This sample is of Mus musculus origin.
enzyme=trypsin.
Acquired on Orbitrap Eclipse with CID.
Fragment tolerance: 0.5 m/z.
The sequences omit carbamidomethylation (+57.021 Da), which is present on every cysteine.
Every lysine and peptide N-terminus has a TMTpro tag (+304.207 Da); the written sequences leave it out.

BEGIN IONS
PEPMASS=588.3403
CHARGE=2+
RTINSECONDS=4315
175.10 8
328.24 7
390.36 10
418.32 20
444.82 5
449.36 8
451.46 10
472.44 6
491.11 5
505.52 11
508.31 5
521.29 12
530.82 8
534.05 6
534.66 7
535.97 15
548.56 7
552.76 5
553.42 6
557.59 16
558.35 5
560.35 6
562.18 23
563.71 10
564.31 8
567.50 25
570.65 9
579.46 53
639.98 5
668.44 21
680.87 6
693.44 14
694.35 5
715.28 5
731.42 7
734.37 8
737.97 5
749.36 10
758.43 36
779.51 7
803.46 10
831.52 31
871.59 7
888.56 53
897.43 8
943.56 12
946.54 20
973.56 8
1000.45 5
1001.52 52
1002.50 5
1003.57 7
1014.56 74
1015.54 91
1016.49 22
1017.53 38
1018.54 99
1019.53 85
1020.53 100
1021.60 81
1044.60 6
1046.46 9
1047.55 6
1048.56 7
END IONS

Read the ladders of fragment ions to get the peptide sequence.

The precursor at m/z 588.3403, charge 2+, has a neutral mass of 1174.666 Da.

Take water plus a proton (19.018) as the start and read the y series from the C-terminus:
y1 175.10: +156.08 = R
y? 508.31: +333.21 = a gap that fits F + W, or M(+15.99) + W (order open)
y? 758.43: +250.12 = a gap that fits H + L/I, or S + Y (order open)
MH+ - last y ion: 417.24 = L/I with the terminal +304.21

b series read N-terminus first; origin at a proton (1.007):
b1 418.32: +417.31 = L/I with the terminal +304.21
b2 505.52: +87.20 = S
b3 668.44: +162.92 = Y
b4 831.52: +163.08 = Y
b5 888.56: +57.04 = G
b6 1001.52: +112.96 = L/I
Remaining mass between the last b ion and MH+ - H2O: 156.14 = R

Result: LSYYGLR, 1174.667 Da (calculated). The masses do not tell L from I, so that choice is not read from the ladders.

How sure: very high, 98%
Interpreted peaks: 175.10 [y1+]; 508.31 [y4+]; 758.43 [y6+]; 418.32 [b1+]; 505.52 [b2+]; 668.44 [b3+]; 831.52 [b4+]; 888.56 [b5+]; 1001.52 [b6+]; 328.24 [y3-NH3+]; 390.36 [a1+]; 579.46 [precursor-H2O++]; 1002.50 [b6+ iso1]